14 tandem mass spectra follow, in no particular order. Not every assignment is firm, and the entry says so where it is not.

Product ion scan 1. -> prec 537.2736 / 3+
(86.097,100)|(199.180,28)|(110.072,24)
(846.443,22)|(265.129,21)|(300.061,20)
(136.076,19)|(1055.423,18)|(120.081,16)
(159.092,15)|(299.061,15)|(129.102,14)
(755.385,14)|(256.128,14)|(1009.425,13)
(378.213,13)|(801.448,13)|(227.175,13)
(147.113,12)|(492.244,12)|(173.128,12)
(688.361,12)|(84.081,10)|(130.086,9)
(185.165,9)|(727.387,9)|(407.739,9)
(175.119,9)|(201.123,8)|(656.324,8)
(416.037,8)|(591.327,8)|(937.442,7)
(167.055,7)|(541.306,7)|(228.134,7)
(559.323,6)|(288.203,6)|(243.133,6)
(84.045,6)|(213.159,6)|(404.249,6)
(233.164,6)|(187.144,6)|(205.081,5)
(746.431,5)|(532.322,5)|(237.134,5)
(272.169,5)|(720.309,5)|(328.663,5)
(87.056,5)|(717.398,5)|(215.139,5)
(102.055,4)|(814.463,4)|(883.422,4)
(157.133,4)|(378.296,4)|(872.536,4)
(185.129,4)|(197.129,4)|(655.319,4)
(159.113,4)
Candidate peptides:
* [Formyl]-VHLINYDWHASVK	75%
* something unlisted	25%
Peaks accounted for: 86.097 [immonium L/I]; 110.072 [immonium H]; 265.129 [b2]; 136.076 [immonium Y]; 159.092 [immonium W]; 129.102 [y1-H2O]; 378.213 [b3]; 147.113 [y1]; 84.081 [immonium K-NH3]; 130.086 [y1-NH3]; 727.387 [y6]; 541.306 [y5]; 404.249 [y4]; 237.134 [a2]; 87.056 [immonium N]; 883.422 [b7]

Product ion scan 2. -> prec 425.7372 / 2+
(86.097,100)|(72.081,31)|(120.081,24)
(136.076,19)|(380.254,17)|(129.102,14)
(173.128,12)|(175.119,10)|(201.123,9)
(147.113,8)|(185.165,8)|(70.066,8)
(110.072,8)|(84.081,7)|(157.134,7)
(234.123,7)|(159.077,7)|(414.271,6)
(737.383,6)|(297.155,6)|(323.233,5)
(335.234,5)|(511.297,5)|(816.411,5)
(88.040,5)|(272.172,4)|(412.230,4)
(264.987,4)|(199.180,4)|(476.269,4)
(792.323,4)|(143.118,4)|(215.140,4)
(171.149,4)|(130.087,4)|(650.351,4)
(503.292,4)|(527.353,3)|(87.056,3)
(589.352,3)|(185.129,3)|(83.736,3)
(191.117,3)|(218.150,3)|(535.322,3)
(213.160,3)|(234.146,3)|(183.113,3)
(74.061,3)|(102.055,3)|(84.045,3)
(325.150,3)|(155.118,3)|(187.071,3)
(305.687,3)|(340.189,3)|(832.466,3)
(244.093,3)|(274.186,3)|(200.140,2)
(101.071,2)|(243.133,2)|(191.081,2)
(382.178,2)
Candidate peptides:
* LSDFGLAK	80%
* something unlisted	20%
Peaks accounted for: 86.097 [immonium L/I]; 120.081 [immonium F]; 129.102 [y1-H2O]; 173.128 [a2]; 201.123 [b2]; 147.113 [y1]; 84.081 [immonium K-NH3]; 737.383 [y7]; 88.040 [immonium D]; 130.087 [y1-NH3]; 650.351 [y6]; 218.150 [y2]; 535.322 [y5]; 183.113 [b2-H2O]; 200.140 [y2-H2O]

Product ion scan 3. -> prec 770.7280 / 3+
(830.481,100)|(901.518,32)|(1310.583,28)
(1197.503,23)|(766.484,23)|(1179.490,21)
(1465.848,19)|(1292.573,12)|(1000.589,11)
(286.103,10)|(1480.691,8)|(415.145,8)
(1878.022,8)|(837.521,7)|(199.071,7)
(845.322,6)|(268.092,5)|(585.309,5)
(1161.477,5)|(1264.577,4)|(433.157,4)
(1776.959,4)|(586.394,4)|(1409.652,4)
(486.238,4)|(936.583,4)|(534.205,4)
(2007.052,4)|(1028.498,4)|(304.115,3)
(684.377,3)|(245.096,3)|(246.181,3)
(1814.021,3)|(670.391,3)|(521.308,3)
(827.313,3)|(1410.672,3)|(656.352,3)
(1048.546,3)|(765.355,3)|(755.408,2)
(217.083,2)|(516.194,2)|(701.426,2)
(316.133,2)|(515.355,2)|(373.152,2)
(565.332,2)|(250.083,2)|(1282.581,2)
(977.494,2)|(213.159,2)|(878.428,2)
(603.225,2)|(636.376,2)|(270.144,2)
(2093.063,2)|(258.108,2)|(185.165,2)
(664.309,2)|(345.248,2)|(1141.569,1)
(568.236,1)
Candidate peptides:
* [Formyl]-TSSETSSHPPGTIVAPM[Oxidation]AGLVVK	50%
* TS[Formyl]SETSSHPPGTIVAPM[Oxidation]AGLVVK	25%
* T[Formyl]SSETSSHPPGTIVAPM[Oxidation]AGLVVK	15%
Positional isomers that this scan does not fully resolve.
Peaks accounted for, assuming the first: 830.481 [y8]; 901.518 [y9]; 1310.583 [b13]; 1197.503 [b12]; 766.484 [y8-CH4SO]; 1179.490 [b12-H2O]; 1465.848 [y15]; 1292.573 [b13-H2O]; 1000.589 [y10]; 286.103 [b3-H2O]; 1480.691 [b15]; 415.145 [b4-H2O]; 1878.022 [y19]; 837.521 [y9-CH4SO]; 199.071 [b2-H2O]; 845.322 [b8]; 585.309 [internal-PM[Oxidation]AGLV]; 433.157 [b4]; 1776.959 [y18]; 586.394 [y6]; 1409.652 [b14]; 486.238 [internal-PM[Oxidation]AGL]; 936.583 [y10-CH4SO]; 534.205 [b5]; 2007.052 [y20]; 304.115 [b3]; 245.096 [internal-PM[Oxidation]]; 246.181 [y2]; 1814.021 [y19-CH4SO]; 827.313 [b8-H2O]; 217.083 [b2]; 516.194 [b5-H2O]; 316.133 [internal-APM[Oxidation]]; 515.355 [y5]; 373.152 [internal-PM[Oxidation]AG]; 565.332 [internal-PPGTIV]; 213.159 [internal-IV]; 603.225 [b6-H2O]; 636.376 [y13^2]; 185.165 [internal-IV-CO]; 345.248 [y3]

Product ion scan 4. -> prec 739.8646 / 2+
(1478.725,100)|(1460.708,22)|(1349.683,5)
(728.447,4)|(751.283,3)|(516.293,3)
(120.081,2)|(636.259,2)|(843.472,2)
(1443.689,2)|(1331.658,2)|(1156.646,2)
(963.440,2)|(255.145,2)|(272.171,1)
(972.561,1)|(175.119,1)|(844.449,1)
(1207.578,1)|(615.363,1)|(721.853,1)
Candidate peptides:
* EQQIDDLVPFPR and a sodium ion in place of a proton (+21.982 Da), position not fixed by the fragments	90%
Peaks accounted for: 1478.725 [parent]; 1349.683 [y11]; 728.447 [y6]; 751.283 [b6]; 516.293 [y4]; 120.081 [immonium F]; 636.259 [b5]; 843.472 [y7]; 963.440 [b8]; 255.145 [y2-NH3]; 272.171 [y2]; 175.119 [y1]; 615.363 [y5]

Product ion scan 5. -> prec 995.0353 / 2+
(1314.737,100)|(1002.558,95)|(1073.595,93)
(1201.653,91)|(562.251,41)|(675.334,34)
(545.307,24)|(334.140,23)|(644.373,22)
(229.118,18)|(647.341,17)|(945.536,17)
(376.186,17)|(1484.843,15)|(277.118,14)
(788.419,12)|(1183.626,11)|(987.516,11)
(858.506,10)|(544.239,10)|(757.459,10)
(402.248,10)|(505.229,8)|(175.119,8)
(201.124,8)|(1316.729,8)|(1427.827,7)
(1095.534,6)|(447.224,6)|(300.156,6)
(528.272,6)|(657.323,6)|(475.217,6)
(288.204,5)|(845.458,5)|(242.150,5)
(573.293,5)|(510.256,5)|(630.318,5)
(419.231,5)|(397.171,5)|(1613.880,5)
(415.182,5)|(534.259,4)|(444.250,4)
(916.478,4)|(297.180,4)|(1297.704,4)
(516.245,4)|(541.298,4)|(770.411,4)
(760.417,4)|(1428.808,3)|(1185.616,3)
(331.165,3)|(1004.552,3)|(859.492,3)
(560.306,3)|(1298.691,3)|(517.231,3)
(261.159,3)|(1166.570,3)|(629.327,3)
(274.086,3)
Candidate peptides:
* DLFEGILQAGSTIVE[Methyl]NLR	90%
Peaks accounted for: 1314.737 [y12]; 1002.558 [y9]; 1073.595 [y10]; 1201.653 [y11]; 562.251 [b5]; 675.334 [b6]; 545.307 [y4]; 334.140 [internal-FEG]; 644.373 [y5]; 229.118 [b2]; 647.341 [a6]; 945.536 [y8]; 376.186 [b3]; 1484.843 [y14]; 277.118 [internal-FE]; 788.419 [b7]; 987.516 [b9]; 858.506 [y7]; 544.239 [b5-H2O]; 757.459 [y6]; 402.248 [y3]; 505.229 [b4]; 175.119 [y1]; 201.124 [a2]; 1427.827 [y13]; 447.224 [internal-LFEG]; 300.156 [internal-EGI]; 657.323 [b6-H2O]; 288.204 [y2]; 242.150 [internal-LQ]; 1613.880 [y15]; 534.259 [a5]; 916.478 [b8]; 1297.704 [y12-NH3]; 770.411 [b7-H2O]; 261.159 [internal-LF]

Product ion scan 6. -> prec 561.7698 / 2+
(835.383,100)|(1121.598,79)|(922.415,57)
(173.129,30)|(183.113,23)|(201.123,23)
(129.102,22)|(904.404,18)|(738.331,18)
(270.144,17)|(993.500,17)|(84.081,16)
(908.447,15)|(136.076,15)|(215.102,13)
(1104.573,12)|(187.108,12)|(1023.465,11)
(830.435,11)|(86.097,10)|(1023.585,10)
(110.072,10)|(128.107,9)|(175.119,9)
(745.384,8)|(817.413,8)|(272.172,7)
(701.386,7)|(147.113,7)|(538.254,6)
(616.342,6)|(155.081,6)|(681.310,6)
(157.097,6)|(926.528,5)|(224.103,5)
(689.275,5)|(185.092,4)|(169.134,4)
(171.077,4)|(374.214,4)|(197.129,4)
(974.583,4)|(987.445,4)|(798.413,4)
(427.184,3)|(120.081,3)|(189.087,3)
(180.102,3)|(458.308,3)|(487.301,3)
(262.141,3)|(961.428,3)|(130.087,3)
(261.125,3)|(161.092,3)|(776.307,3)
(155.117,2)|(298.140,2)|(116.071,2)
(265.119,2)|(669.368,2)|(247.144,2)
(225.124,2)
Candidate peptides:
* VTSPGE[Methyl]EFDK	85%
* something unlisted	15%
Peaks accounted for: 835.383 [y7]; 922.415 [y8]; 173.129 [a2]; 183.113 [b2-H2O]; 201.123 [b2]; 129.102 [y1-H2O]; 904.404 [y8-H2O]; 738.331 [y6]; 270.144 [b3-H2O]; 84.081 [immonium K-NH3]; 1023.465 [y9]; 147.113 [y1]; 538.254 [y4]; 155.081 [internal-PG]; 681.310 [y5]; 157.097 [internal-SP-CO]; 689.275 [internal-PGE[Methyl]EFD]; 185.092 [internal-SP]; 171.077 [internal-TS-H2O]; 427.184 [internal-PGE[Methyl]E]; 120.081 [immonium F]; 189.087 [internal-TS]; 262.141 [y2]; 130.087 [y1-NH3]; 161.092 [internal-TS-CO]; 298.140 [internal-PGE[Methyl]]

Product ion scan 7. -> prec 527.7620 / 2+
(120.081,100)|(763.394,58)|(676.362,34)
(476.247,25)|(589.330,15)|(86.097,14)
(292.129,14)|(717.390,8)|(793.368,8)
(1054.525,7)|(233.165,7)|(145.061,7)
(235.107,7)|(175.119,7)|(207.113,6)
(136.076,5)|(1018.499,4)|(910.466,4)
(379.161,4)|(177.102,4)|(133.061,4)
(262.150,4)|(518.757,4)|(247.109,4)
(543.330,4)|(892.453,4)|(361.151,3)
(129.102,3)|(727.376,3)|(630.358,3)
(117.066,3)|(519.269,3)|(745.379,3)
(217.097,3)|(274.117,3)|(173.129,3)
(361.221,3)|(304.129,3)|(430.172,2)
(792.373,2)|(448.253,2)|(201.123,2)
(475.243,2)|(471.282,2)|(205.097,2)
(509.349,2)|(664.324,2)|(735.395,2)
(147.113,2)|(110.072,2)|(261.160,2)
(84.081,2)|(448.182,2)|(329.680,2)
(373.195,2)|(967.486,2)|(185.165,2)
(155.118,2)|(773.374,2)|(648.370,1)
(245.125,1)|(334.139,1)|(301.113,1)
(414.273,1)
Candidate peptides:
* SGFSSIS[Formyl]VSR	90%
Peaks accounted for: 120.081 [immonium F]; 763.394 [y7]; 676.362 [y6]; 476.247 [y4]; 589.330 [y5]; 86.097 [immonium L/I]; 292.129 [b3]; 793.368 [b8]; 145.061 [b2]; 235.107 [internal-FS]; 175.119 [y1]; 207.113 [internal-FS-CO]; 910.466 [y8]; 379.161 [b4]; 177.102 [internal-GF-CO]; 262.150 [y2]; 518.757 [parent-H2O^2]; 892.453 [y8-H2O]; 361.151 [b4-H2O]; 117.066 [a2]; 745.379 [y7-H2O]; 217.097 [internal-FS-H2O]; 274.117 [b3-H2O]; 173.129 [internal-SI-CO]; 361.221 [y3]; 201.123 [internal-SI]; 475.243 [y9-H2O^2]; 205.097 [internal-GF]; 448.182 [b5-H2O]; 329.680 [y6-H2O^2]; 373.195 [y7-H2O^2]; 967.486 [y9]; 245.125 [y2-NH3]

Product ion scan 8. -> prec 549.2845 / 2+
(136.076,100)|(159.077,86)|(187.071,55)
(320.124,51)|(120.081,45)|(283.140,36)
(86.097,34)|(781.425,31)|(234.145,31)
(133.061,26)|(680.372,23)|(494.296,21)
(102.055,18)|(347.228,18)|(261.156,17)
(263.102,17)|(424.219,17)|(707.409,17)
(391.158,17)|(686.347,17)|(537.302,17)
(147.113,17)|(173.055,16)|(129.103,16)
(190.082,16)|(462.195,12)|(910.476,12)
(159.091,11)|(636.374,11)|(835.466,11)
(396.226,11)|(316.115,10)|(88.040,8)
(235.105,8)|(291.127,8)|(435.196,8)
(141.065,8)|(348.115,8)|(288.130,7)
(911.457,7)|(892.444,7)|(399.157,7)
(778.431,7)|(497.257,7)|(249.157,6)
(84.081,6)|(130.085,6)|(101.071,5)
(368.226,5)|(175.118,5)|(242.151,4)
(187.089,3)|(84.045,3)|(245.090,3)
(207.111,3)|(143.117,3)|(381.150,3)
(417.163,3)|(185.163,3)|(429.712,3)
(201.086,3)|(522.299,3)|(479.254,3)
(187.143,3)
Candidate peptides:
* [Formyl]-SFGAAVIYNK	85%
* something unlisted	15%
Peaks accounted for: 136.076 [immonium Y]; 320.124 [b3]; 120.081 [immonium F]; 86.097 [immonium L/I]; 261.156 [y2]; 263.102 [b2]; 424.219 [y3]; 707.409 [y6]; 391.158 [b4]; 537.302 [y4]; 147.113 [y1]; 129.103 [y1-H2O]; 462.195 [b5]; 636.374 [y5]; 835.466 [y8]; 88.040 [a1]; 235.105 [a2]; 84.081 [immonium K-NH3]; 130.085 [y1-NH3]; 242.151 [internal-AAV]; 245.090 [b2-H2O]

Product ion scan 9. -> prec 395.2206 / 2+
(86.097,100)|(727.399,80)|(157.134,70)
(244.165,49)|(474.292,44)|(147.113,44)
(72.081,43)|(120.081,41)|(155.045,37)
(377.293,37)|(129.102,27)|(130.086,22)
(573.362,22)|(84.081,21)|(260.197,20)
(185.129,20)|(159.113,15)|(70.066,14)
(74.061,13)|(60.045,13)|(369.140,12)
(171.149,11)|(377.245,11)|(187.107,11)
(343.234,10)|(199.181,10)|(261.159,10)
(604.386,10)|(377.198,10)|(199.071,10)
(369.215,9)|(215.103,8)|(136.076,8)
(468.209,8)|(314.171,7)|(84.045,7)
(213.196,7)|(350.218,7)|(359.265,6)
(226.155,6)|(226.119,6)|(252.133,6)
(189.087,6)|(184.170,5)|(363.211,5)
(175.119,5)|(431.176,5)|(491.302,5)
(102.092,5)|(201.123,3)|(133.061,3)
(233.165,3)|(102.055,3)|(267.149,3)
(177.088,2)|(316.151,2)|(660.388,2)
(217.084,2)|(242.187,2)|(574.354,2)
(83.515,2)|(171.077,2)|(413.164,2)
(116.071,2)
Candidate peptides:
* [Formyl]-TSVDVLK	70%
* T[Formyl]SVDVLK	10%
* TS[Formyl]VDVLK	10%
Positional isomers that this scan does not fully resolve.
Peaks accounted for, assuming the first: 86.097 [immonium L/I]; 474.292 [y4]; 147.113 [y1]; 72.081 [immonium V]; 129.102 [y1-H2O]; 130.086 [y1-NH3]; 573.362 [y5]; 84.081 [immonium K-NH3]; 260.197 [y2]; 74.061 [immonium T]; 60.045 [immonium S]; 199.071 [b2-H2O]; 314.171 [internal-VDV]; 359.265 [y3]; 189.087 [a2]; 431.176 [b4]; 102.055 [a1]; 316.151 [b3]; 660.388 [y6]; 217.084 [b2]; 242.187 [y2-H2O]; 413.164 [b4-H2O]

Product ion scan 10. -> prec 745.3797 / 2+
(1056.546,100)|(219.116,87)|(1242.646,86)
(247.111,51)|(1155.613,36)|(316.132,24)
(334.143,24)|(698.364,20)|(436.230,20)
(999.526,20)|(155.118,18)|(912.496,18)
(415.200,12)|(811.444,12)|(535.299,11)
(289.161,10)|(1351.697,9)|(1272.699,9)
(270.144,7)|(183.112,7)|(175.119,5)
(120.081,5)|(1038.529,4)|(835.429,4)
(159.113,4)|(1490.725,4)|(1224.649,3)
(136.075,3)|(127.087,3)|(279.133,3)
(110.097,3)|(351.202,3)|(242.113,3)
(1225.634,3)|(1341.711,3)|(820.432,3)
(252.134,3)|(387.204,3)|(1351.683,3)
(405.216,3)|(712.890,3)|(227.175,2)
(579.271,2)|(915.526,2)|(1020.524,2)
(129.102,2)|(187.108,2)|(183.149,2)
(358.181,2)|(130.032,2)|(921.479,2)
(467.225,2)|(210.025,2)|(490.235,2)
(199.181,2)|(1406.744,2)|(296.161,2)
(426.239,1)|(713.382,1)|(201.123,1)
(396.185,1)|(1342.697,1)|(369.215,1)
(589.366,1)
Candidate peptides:
* M[Oxidation]VSVGSTLYVFGGR picked at isotope +1	99%
Peaks accounted for: 1056.546 [y10]; 219.116 [a2]; 1242.646 [y12]; 247.111 [b2]; 1155.613 [y11]; 316.132 [b3-H2O]; 334.143 [b3]; 698.364 [y6]; 436.230 [y4]; 999.526 [y9]; 912.496 [y8]; 415.200 [b4-H2O]; 811.444 [y7]; 535.299 [y5]; 289.161 [y3]; 270.144 [b3-CH4SO]; 183.112 [b2-CH4SO]; 175.119 [y1]; 120.081 [immonium F]; 1038.529 [y10-H2O]; 159.113 [internal-VS-CO]; 136.075 [immonium Y]; 1341.711 [y13]; 187.108 [internal-VS]; 467.225 [internal-YVFG]; 490.235 [b5]; 369.215 [b4-CH4SO]

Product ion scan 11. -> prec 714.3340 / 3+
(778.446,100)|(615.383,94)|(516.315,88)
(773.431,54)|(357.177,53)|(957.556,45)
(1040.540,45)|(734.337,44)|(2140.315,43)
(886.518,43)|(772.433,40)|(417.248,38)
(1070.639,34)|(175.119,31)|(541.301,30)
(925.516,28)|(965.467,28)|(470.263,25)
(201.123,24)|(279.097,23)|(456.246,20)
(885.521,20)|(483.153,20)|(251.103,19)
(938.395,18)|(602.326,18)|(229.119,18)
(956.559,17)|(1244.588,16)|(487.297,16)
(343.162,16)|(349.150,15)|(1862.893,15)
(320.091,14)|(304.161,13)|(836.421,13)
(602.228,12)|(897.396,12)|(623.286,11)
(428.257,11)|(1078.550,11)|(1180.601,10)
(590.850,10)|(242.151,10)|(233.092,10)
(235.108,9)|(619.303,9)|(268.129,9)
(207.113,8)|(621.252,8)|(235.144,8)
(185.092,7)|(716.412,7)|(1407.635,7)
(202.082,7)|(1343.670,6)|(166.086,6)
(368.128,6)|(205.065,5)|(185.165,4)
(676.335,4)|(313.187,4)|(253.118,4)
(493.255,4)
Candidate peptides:
* YDPSTGIYGM[Oxidation]DFYVVLER	99%
Peaks accounted for: 778.446 [y6]; 615.383 [y5]; 516.315 [y4]; 1040.540 [y8]; 734.337 [b7]; 417.248 [y3]; 175.119 [y1]; 925.516 [y7]; 279.097 [b2]; 456.246 [internal-PSTGI]; 483.153 [internal-YGM[Oxidation]D]; 251.103 [a2]; 1244.588 [y10]; 343.162 [internal-PSTG]; 1862.893 [y16]; 320.091 [internal-GM[Oxidation]D]; 304.161 [y2]; 897.396 [b8]; 1180.601 [y10-CH4SO]; 621.252 [b6]; 185.092 [internal-PS]; 1343.670 [y11-CH4SO]; 368.128 [internal-YGM[Oxidation]]; 205.065 [internal-GM[Oxidation]]

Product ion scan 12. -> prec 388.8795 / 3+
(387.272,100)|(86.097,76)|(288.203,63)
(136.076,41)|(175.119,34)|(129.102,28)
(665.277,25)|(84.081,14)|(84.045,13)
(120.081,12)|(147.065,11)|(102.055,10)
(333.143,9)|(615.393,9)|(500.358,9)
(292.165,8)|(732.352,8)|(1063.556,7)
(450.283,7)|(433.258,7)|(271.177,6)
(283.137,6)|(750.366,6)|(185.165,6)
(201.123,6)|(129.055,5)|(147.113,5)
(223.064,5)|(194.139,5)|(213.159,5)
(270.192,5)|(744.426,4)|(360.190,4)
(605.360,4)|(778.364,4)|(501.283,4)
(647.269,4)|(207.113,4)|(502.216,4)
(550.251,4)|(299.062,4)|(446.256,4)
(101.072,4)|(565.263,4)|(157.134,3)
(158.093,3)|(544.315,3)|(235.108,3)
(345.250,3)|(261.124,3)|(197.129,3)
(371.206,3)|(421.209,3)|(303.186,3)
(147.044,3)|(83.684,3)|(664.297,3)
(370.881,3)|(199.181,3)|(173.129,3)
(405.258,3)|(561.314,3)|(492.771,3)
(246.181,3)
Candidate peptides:
* YKQ[Deamidated]EDIVLR	99%
Peaks accounted for: 387.272 [y3]; 86.097 [immonium L/I]; 288.203 [y2]; 136.076 [immonium Y]; 175.119 [y1]; 665.277 [b5]; 84.081 [immonium K-NH3]; 84.045 [immonium E-H2O]; 102.055 [immonium E]; 333.143 [b5^2]; 500.358 [y4]; 292.165 [b2]; 271.177 [y2-NH3]; 750.366 [a6]; 185.165 [internal-IV-CO]; 194.139 [y3^2]; 213.159 [internal-IV]; 270.192 [y2-H2O]; 744.426 [y6]; 778.364 [b6]; 501.283 [y8^2]; 647.269 [b5-H2O]; 502.216 [internal-KQ[Deamidated]ED]; 550.251 [b4]; 158.093 [y1-NH3]; 421.209 [b3]; 492.771 [y8-NH3^2]

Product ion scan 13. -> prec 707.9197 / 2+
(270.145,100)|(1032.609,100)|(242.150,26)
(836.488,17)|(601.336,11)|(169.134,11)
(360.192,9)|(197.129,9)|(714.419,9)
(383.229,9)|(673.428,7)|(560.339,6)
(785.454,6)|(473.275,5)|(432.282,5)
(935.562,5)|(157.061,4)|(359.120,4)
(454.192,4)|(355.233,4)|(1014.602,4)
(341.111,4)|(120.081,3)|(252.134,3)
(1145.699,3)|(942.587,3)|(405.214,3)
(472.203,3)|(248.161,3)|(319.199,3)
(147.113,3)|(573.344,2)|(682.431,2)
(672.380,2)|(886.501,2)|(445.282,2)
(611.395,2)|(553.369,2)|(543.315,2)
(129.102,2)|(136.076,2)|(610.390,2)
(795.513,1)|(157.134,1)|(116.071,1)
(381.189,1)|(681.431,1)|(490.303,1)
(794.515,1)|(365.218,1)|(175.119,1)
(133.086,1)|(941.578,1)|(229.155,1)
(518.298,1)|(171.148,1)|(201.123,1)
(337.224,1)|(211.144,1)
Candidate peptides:
* [Formyl]-QLLPVYIQIATK	90%
Peaks accounted for: 270.145 [b2]; 1032.609 [y9]; 242.150 [a2]; 836.488 [y7]; 601.336 [internal-PVYIQ]; 169.134 [internal-PV-CO]; 360.192 [internal-PVY]; 197.129 [internal-PV]; 714.419 [internal-PVYIQI]; 383.229 [b3]; 673.428 [y6]; 560.339 [y5]; 473.275 [internal-LPVY]; 432.282 [y4]; 935.562 [y8]; 157.061 [b1]; 355.233 [a3]; 1014.602 [y9-H2O]; 252.134 [b2-H2O]; 1145.699 [y10]; 405.214 [internal-YIQ]; 248.161 [y2]; 319.199 [y3]; 147.113 [y1]; 573.344 [y10^2]; 543.315 [y5-NH3]; 129.102 [y1-H2O]; 136.076 [immonium Y]; 365.218 [b3-H2O]; 518.298 [internal-YIQI]; 211.144 [internal-LP]

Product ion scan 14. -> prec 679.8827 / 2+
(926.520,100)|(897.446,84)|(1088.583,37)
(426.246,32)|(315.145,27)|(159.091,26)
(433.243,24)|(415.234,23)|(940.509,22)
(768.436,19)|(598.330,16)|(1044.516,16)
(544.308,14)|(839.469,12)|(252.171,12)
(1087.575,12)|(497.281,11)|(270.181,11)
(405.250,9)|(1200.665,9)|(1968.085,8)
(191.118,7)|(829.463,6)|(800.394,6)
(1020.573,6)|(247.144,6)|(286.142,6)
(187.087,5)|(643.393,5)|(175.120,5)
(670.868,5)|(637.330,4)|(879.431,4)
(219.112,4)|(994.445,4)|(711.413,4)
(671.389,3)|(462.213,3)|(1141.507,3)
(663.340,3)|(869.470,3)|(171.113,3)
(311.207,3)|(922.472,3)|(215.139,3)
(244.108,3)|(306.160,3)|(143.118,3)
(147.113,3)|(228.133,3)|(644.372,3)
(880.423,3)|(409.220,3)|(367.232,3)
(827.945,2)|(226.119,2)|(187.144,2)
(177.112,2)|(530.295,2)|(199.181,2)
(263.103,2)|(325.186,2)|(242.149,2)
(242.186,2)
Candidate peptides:
* [Formyl]-LKYPWVGVVNR	85%
* something unlisted	15%
Peaks accounted for: 926.520 [y8]; 159.091 [immonium W]; 433.243 [b3]; 415.234 [y7^2]; 252.171 [b2-H2O]; 270.181 [b2]; 405.250 [a3]; 1200.665 [y10-NH3]; 829.463 [y7]; 643.393 [y6]; 175.120 [y1]; 670.868 [parent-H2O^2]; 530.295 [b4]; 242.186 [a2]

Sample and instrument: Sampled organism(s): Arabidopsis thaliana. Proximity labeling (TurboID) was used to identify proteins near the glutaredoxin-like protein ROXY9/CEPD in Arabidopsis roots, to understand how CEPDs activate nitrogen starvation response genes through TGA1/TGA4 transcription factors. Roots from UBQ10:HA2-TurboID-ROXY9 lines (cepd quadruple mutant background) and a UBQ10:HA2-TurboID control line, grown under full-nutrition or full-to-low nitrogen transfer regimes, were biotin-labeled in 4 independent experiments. The proteins underwent trypsin digestion. Data were collected on Q Exactive HF. The peak lists were processed by MaxQuant, which moves fragments of known charge to their 1+ m/z.